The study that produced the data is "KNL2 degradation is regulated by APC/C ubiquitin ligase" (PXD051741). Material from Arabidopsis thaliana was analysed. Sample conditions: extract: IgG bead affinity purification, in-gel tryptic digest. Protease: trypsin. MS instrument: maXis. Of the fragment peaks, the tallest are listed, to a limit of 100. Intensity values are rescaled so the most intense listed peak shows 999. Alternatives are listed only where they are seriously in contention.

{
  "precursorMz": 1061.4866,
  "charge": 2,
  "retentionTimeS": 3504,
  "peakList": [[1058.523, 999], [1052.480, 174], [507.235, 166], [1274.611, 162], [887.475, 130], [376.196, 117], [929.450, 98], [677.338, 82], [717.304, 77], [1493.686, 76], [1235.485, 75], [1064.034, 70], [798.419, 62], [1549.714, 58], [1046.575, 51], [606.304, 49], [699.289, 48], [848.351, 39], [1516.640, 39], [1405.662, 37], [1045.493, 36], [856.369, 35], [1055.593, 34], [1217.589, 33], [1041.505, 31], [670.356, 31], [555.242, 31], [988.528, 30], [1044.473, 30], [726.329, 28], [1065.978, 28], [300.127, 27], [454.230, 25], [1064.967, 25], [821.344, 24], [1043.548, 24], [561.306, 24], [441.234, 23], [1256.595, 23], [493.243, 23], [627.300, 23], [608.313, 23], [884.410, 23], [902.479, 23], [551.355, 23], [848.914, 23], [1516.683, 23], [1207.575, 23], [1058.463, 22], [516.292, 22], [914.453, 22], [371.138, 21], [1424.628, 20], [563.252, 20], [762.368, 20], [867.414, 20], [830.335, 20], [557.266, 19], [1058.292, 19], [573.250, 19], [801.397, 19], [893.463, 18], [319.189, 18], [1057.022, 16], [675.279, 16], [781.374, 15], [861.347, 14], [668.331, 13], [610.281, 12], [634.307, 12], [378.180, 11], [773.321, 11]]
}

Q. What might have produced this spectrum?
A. DGSEALGSMGNDTPLAVMSNR, 90%

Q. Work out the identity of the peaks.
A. 376.196 y3, 507.235 y4, 555.242 b6-H2O, 573.250 b6, 606.304 y5, 677.338 y6, 699.289 b8-H2O, 717.304 b8, 830.335 b9-H2O, 848.351 b9, 867.414 y17(2+), 887.475 y8, 988.528 y9, 1052.480 p-H2O(2+), 1217.589 y11, 1235.485 b13, 1256.595 y12-H2O, 1274.611 y12, 1405.662 y13, 1516.640 b16, 1549.714 y15

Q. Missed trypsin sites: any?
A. Count: 0.